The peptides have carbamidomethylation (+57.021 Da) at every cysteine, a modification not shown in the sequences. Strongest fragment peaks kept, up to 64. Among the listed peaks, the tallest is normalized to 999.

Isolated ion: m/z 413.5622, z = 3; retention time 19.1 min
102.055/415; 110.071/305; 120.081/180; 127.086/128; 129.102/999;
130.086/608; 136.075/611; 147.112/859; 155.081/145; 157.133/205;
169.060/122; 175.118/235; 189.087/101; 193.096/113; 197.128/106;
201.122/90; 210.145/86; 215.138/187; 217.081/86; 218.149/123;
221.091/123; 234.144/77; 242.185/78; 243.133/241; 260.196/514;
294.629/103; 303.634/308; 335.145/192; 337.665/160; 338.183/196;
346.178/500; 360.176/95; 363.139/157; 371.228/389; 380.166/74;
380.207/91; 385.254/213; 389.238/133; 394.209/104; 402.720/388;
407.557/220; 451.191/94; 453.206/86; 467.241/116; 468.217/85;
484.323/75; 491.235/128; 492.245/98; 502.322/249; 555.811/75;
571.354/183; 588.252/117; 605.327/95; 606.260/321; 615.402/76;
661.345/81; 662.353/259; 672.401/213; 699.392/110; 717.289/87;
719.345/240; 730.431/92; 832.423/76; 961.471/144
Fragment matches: y_1 +K (147.11), y_2 +I (260.20), y_3 +E (389.24), y_4 +L (502.32), y_5 +L (615.40), y_6 +D (730.43), y_1-H2O (129.10), y_1-NH3 (130.09), y_2-H2O (242.19), y_3-H2O (371.23), b_2-H2O (169.06), b_4-H2O (363.14), b_5-H2O (491.24), b_6-H2O (606.26), b_6-H2O++ (303.63), b_7-H2O (719.35), b_7-H2O++ (360.18), b_8-H2O (832.42), b_9-H2O (961.47), a_1 (102.06), p-H2O+++ (407.56), internal LE-CO (215.14), internal LE (243.13), imm(H) (110.07)
What it could be:
* EGGHKDLLEIK (confidence 99%)
Molecular formula: C54H91N15O18 | Error: -1.5 ppm | Share of listed intensity explained: 53% | Backbone bonds with an ion: 6 of 10 | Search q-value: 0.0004 | From protein: Uncharacterized protein LOC116288480 isoform X1 (LOC116288480, A0A6P8H6L8) | Position in protein: 184-194

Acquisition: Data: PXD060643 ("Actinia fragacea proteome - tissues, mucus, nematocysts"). Material from Actinia fragacea was analysed. Experimental condition: extract: SDT buffer protein extract, trypsin digest. The enzyme used for digestion was trypsin. Run on Q Exactive HF, fragmented with HCD.